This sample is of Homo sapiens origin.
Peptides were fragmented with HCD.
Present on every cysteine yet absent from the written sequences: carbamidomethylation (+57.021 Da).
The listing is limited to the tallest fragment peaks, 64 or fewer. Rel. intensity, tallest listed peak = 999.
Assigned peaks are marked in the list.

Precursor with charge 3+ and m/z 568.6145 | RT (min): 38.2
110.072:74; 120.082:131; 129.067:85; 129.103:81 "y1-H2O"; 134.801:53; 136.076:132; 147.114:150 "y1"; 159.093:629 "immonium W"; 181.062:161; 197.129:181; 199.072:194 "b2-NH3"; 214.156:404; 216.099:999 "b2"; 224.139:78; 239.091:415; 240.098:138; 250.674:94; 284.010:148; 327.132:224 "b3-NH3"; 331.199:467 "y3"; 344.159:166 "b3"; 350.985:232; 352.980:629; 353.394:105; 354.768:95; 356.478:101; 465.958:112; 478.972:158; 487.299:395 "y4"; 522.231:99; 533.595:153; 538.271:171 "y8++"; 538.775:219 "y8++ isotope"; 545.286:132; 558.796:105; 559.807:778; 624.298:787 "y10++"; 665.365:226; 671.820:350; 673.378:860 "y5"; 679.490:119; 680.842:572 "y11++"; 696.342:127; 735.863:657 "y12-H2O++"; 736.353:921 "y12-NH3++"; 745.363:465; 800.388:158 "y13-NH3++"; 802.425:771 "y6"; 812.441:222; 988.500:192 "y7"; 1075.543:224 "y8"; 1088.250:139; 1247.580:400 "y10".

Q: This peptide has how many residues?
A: It contains 14 residues.

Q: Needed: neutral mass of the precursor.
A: The calculation (m/z − 1.00728) × 3 returns 1702.822 Da.

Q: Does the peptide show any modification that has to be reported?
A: No, none to report.

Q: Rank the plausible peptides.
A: SQQIGDSWEWRPSK
Assignment confidence: 99%

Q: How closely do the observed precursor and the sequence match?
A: From the calculated m/z, 568.6094, an error of +9.0 ppm follows.

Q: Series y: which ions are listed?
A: y1, y3, y4, y5, y6, y7, y8, y10 and y11.